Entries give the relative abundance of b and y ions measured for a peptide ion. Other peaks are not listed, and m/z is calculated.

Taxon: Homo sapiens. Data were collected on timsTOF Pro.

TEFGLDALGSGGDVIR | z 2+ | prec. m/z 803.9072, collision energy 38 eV
231.10 34 b2+
378.17 65 b3+
387.27 35 y3+
435.19 49 b4+
548.27 100 b5+
559.32 27 y5+
616.34 45 y6+
663.30 38 b6+
703.37 40 y7+
734.34 41 b7+
760.39 38 y8+
847.42 33 b8+
873.48 40 y9+
904.44 26 b9+
944.52 72 y10+
1059.54 12 y11+
1172.63 27 y12+
1229.65 51 y13+
1376.72 25 y14+

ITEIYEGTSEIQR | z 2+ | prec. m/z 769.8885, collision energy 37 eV
215.14 32 b2+
303.18 15 y2+
344.18 32 b3+
416.26 11 y3+
457.27 31 b4+
545.30 4 y4+
620.33 23 b5+
632.34 34 y5+
733.38 19 y6+
749.37 7 b6+
790.41 38 y7+
806.39 6 b7+
907.44 5 b8+
919.45 100 y8+
994.47 9 b9+
1082.51 97 y9+
1123.52 8 b10+
1195.60 25 y10+
1236.60 7 b11+
1324.64 11 y11+
1425.69 3 y12+

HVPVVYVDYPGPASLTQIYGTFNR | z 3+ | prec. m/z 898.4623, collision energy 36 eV
436.23 39 y3+
455.25 44 b8++
532.32 31 b5+
536.78 45 b9++
537.28 58 y4+
585.30 51 b10++
594.30 46 y5+
695.39 34 b6+
734.38 79 y13++
741.37 52 b14++
757.36 59 y6+
794.46 11 b7+
797.92 11 b15++
811.42 100 y15++
870.45 29 y7+
892.95 34 y16++
909.48 40 b8+
912.47 29 b17++
969.01 48 b18++
998.51 40 y8+
1050.54 30 b19++
1072.55 42 b9+
1099.55 19 y9+
1180.60 50 y21++
1212.64 23 y10+
1226.62 43 b11+
1299.67 42 y11+
1467.76 40 y13+
1481.74 33 b14+
1621.83 34 y15+

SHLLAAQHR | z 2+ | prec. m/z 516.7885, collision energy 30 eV
225.10 41 b2+
338.18 30 b3+
511.27 49 y4+
522.30 56 b5+
582.31 57 y5+
695.39 100 y6+
721.40 44 b7+
808.48 35 y7+